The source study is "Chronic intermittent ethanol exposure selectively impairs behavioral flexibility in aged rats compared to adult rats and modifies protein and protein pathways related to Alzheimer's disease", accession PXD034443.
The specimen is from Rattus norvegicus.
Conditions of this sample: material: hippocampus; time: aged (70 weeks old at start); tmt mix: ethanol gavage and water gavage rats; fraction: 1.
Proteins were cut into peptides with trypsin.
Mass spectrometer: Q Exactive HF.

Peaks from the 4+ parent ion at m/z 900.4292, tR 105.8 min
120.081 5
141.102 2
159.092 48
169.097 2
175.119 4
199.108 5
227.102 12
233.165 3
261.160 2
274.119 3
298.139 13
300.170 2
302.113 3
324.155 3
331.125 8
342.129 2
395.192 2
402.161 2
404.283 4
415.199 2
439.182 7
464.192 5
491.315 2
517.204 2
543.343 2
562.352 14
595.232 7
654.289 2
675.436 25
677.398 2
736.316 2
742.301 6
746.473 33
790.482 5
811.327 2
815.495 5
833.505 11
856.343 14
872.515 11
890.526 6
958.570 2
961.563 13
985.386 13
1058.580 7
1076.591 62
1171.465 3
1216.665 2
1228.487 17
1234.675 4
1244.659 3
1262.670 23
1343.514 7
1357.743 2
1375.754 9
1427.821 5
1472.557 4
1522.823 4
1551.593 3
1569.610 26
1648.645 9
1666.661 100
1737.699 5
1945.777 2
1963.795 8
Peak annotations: 120.081 -> imm. F | 141.102 -> int AP-CO | 159.092 -> imm. W | 169.097 -> int AP | 175.119 -> y1 | 199.108 -> int PE-CO | 227.102 -> int PE | 233.165 -> int LF-CO | 261.160 -> int LF | 274.119 -> int DW-CO | 298.139 -> int PEA | 300.170 -> int WL | 302.113 -> int DW | 324.155 -> int PPE | 331.125 -> int SGAD | 342.129 -> int PED | 395.192 -> int PEAP | 404.283 -> b1 | 415.199 -> int DWL | 439.182 -> int PPED | 464.192 -> y3 | 491.315 -> b2 | 562.352 -> b3 | 595.232 -> y4 | 675.436 -> b4 | 742.301 -> y5 | 746.473 -> b5 | 815.495 -> b6-H2O | 833.505 -> b6 | 856.343 -> y6 | 872.515 -> b7-H2O | 890.526 -> b7 | 961.563 -> b8 | 985.386 -> y7 | 1058.580 -> b9-H2O | 1076.591 -> b9 | 1171.465 -> y8 | 1228.487 -> y9 | 1234.675 -> a10 | 1244.659 -> b10-H2O | 1262.670 -> b10 | 1343.514 -> y10 | 1357.743 -> b11-H2O | 1375.754 -> b11 | 1472.557 -> y11 | 1522.823 -> b12 | 1551.593 -> y12-H2O | 1569.610 -> y12 | 1648.645 -> y13-H2O | 1666.661 -> y13 | 1737.699 -> y14 | 1945.777 -> y16-H2O | 1963.795 -> y16
ID: (+304.21)-VSALASGADWLFIPEAPPEDGWENFMC(+57.02)ER
Posterior probability: 0.99
Modified residues: a TMTpro tag on the N-terminus and carbamidomethylation on C27
Elemental formula: C156[13C]7H237N37[15N]2O49S2
Theoretical neutral mass: 3597.6869 Da
Share of listed intensity explained: 96%
Bonds covered: 26 of 28
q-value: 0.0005
Source protein: ATP-dependent 6-phosphofructokinase, liver type (Pfkl, P30835)
Measured neutral mass: 3597.688 Da
Peptide ends: one end was not made by the enzyme
Residues whose order the peaks leave open: P14-E15, C27-E28